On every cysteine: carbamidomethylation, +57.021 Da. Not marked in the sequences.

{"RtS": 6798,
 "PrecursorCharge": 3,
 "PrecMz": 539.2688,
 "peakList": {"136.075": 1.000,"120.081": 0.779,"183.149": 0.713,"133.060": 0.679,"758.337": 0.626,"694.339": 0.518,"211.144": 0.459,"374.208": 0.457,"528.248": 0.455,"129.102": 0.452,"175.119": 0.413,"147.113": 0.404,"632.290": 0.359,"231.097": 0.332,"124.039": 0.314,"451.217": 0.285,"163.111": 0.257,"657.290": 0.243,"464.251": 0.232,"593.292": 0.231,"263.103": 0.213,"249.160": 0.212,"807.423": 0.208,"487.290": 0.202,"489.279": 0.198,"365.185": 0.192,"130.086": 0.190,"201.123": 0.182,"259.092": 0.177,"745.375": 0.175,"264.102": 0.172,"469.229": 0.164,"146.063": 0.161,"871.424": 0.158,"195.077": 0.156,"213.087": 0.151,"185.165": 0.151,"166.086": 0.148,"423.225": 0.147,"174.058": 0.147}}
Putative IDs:
- EEPIYIITEYM[+15.9949]AK	0.99
PTMs: oxidation on M11
Molecular formula: C74H114N14O24S
Monoisotopic mass: 1614.7851 Da
Precursor mass error: -0.3 ppm
Source protein: Tyrosine-protein kinase Lyn (LYN, P07948)
Protein positions: 312-324
Organism: Homo sapiens
Interpreted peaks: 136.075 [immonium Y]; 758.337 [y6]; 694.339 [y6-CH4SO]; 374.208 [internal-PIY]; 528.248 [y4]; 129.102 [y1-H2O]; 147.113 [y1]; 632.290 [b5]; 231.097 [a2]; 451.217 [b4-H2O]; 657.290 [y5]; 464.251 [y4-CH4SO]; 593.292 [y5-CH4SO]; 807.423 [y7-CH4SO]; 487.290 [internal-PIYI]; 365.185 [y3]; 130.086 [y1-NH3]; 201.123 [y2-NH3]; 259.092 [b2]; 745.375 [b6]; 469.229 [b4]; 871.424 [y7]

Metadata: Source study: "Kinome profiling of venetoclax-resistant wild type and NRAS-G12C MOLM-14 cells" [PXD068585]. The sample comes from Homo sapiens. The study asks how acute myeloid leukemia cells become resistant to venetoclax and gilteritinib, with RAS pathway stimulation as the suspected cause. Kinome profiling by multiplexed kinase inhibitor bead enrichment compared MOLM-14 cells with wild type or G12C-mutant NRAS, either treatment-naive or venetoclax resistant. Recorded for this sample: strain: MOLM-14; material: cells; genotype: NRAS G12C; extract: multiplexed kinase inhibitor bead enrichment. Protein digestion was performed with trypsin. Instrument: Q Exactive HF, HCD.